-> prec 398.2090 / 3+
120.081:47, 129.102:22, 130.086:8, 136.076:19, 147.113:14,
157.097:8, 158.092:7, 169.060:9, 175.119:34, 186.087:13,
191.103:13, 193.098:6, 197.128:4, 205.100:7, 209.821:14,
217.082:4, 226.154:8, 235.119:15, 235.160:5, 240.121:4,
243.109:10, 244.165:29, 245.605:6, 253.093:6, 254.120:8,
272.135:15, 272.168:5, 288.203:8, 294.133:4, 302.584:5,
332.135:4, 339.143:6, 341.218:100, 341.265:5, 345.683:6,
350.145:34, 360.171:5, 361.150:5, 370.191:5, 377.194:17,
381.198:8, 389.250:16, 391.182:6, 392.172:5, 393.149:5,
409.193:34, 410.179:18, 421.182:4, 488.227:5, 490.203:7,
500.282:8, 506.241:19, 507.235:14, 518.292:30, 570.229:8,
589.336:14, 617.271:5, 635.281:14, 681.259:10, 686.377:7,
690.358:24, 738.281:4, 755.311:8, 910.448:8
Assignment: NSHAPPAETIR
Assignment confidence: 0.99
Modifications: none
Elemental formula: C50H81N17O17
Calculated mass: 1191.5996 Da
Precursor mass error: +4.6 ppm
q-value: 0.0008
From protein: Leucine zipper protein 1 (LUZP1, Q86V48)
Position in protein: 890-900
Annotation:
mz,ion
175.12,y1
288.20,y2
389.25,y3
518.29,y4
589.34,y5
686.38,y6
339.14,b3
410.18,b4
507.24,b5
254.12,b5 2+
158.09,y1-NH3
500.28,y4-H2O
392.17,b4-H2O
393.15,b4-NH3
490.20,b5-NH3
245.61,b5-NH3 2+
294.13,b6-NH3 2+

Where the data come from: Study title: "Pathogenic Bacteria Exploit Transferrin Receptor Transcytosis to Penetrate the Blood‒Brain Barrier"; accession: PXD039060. The origin of the sample is Homo sapiens. Conditions of this sample: strain: HBMEC (human brain microvascular endothelial cells). The protease here was trypsin. Measured on Q Exactive HF (HCD).